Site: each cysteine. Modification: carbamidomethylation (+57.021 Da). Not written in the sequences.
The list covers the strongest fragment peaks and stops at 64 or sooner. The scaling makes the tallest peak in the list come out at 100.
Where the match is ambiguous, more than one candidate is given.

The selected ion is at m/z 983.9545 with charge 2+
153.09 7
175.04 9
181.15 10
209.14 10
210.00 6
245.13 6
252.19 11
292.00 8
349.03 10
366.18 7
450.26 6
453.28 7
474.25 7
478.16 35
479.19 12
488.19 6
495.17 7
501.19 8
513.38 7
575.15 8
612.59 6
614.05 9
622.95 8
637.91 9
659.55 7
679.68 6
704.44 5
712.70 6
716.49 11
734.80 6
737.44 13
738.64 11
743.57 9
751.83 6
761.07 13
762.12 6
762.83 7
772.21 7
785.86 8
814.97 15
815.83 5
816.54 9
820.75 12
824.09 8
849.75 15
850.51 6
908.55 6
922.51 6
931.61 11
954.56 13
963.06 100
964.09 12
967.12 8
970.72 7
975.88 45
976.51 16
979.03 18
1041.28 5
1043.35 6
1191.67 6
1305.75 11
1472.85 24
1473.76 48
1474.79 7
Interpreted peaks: y_1 +R = 175.04; y_4 +SPD = 474.25; y_7 +GGA = 659.55; y_8 +G = 716.49; y_15 = 1472.85; b_1 +(carb)-H = 181.15; b_2 +A = 252.19; b_4 +GG = 366.18; b_5 +E = 495.17; y_18-H2O^2 = 849.75; a_1 = 153.09; precursor-NH3^2 = 975.88
Assignment: (carb)-HAGGEPANFLDVGGGASPDR
Estimated confidence: 90%
Elemental formula: C82H123N27O30
Precursor error: +0.8 ppm
Bond coverage: 8 of 19
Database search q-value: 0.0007
Precursor neutral mass: 1965.894 Da

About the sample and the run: The sample material stems from Methylorubrum extorquens PA1. Conditions of this sample: strain: PA1; material: bacterial cells. Proteins were cut into peptides with trypsin. Mass spectrometer: Orbitrap Fusion. Fragmentation method: HCD. Fragments were measured at unit resolution, so match them within 0.5 m/z.